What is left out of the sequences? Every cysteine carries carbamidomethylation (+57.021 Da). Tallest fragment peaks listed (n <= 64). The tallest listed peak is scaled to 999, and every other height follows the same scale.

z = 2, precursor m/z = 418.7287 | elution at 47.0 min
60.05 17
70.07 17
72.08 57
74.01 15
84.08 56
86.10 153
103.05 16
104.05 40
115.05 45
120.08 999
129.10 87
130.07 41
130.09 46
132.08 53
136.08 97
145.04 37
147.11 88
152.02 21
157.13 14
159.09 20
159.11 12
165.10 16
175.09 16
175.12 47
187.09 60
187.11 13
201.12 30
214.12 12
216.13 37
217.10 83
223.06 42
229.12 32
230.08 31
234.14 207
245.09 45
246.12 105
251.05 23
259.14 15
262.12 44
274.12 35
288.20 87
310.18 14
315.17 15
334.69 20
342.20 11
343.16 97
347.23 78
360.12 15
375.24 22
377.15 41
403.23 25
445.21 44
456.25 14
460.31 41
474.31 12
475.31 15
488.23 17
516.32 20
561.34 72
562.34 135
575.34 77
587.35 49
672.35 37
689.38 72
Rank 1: FNDLISK (0.50); FNDIISK (0.50)
The sequence fits with Ile and with Leu.
Precursor neutral mass: 835.443 Da
Fragment annotation (first sequence): Imm-S 60.05; Imm-K-NH3 84.08; Imm-L/I 86.10; Imm-F 120.08; y1-H2O 129.10; y1-NH3 130.09; y1 147.11; int IS 201.12; y2-H2O 216.13; int DL 229.12; int ND 230.08; y2 234.14; b2-NH3 245.09; b2 262.12; int DLI 342.20; int NDL 343.16; y3 347.23; b3-NH3 360.12; b3 377.15; int NDLI 456.25; y4 460.31; y5 575.34; y6-NH3 672.35; y6 689.38

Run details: Species: Segatella baroniae B14. Conditions of this sample: strain: B14; material: cells; medium: M2-B. The proteins underwent trypsin digestion. Fragmentation was carried out by HCD, with Q Exactive HF as the instrument.